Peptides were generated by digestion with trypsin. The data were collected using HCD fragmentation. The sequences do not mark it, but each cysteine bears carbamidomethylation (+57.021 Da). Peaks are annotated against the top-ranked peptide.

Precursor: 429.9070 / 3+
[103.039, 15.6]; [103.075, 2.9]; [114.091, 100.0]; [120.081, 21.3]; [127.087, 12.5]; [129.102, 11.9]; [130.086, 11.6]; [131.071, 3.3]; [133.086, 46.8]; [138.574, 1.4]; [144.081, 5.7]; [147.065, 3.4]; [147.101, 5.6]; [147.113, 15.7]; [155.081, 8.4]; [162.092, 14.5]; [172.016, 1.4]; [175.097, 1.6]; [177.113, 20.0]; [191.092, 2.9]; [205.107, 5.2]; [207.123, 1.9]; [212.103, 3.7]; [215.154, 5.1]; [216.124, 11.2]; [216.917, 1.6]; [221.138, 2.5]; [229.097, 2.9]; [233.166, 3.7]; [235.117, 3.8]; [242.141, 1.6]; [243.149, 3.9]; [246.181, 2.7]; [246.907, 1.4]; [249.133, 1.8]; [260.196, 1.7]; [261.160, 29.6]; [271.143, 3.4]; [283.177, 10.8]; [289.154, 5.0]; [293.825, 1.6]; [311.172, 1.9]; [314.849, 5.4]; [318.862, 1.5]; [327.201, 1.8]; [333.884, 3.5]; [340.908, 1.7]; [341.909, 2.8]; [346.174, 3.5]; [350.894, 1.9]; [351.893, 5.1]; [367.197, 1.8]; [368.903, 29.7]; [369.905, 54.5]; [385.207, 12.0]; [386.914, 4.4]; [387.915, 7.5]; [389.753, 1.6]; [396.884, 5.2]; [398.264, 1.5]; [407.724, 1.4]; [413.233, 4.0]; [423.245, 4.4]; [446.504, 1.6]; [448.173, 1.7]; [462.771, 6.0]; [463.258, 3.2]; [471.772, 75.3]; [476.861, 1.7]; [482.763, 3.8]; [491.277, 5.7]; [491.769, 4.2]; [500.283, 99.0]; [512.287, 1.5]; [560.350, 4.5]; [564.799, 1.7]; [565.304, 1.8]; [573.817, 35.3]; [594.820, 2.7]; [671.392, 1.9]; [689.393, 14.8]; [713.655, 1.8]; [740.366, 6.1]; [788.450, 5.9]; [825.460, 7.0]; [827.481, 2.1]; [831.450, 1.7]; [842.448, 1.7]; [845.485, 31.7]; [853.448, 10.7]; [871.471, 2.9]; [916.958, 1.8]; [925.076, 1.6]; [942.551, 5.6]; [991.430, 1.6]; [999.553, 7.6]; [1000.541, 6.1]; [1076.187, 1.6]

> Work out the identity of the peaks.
{"a1": 114.091, "imm F": 120.081, "int. GP-CO": 127.087, "y1-H2O": 129.102, "y1-NH3": 130.086, "y1": 147.113, "int. GP": 155.081, "int. GPG": 212.103, "y2": 260.196, "a2": 261.160, "b2-H2O": 271.143, "b2": 289.154, "int. GPGV": 311.172, "y9+++": 314.849, "b3": 346.174, "y8++": 423.245, "y9-H2O++": 462.771, "y9-NH3++": 463.258, "y9++": 471.772, "y10-H2O++": 491.277, "y10-NH3++": 491.769, "y10++": 500.283, "y5": 560.350, "y11-NH3++": 565.304, "y11++": 573.817, "y6": 689.393, "y8-H2O": 827.481, "y8": 845.485, "y10": 999.553}

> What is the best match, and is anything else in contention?
#1 [+42.0106]-VFGPGVERSGLK (confidence 0.99)